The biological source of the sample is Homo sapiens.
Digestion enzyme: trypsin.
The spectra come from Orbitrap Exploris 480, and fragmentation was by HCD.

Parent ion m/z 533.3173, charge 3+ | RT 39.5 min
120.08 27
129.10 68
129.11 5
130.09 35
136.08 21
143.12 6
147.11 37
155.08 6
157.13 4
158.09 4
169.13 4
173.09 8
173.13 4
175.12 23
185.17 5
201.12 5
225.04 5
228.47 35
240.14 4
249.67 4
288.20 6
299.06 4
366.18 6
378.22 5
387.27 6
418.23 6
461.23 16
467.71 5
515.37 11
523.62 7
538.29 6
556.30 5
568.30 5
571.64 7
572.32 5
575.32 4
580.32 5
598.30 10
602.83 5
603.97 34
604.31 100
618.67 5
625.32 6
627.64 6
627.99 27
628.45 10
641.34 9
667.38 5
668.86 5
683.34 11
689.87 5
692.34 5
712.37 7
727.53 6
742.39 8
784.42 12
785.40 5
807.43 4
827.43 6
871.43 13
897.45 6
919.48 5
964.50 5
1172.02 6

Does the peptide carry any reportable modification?
Modifications to report: none.

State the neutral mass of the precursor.
Neutral mass = 3 × (m/z − 1.00728) = 1596.930 Da.

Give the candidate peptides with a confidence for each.
1. VRAQGETEVLKVIR - 0.99

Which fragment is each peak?
b2-NH3++ (120.08); immonium R (129.11); y1-NH3 (158.09); y1 (175.12); y4-NH3++ (249.67); y2 (288.20); y3 (387.27); y4 (515.37); y5 (628.45); b6 (641.34); y6 (727.53); b7 (742.39); b8 (871.43)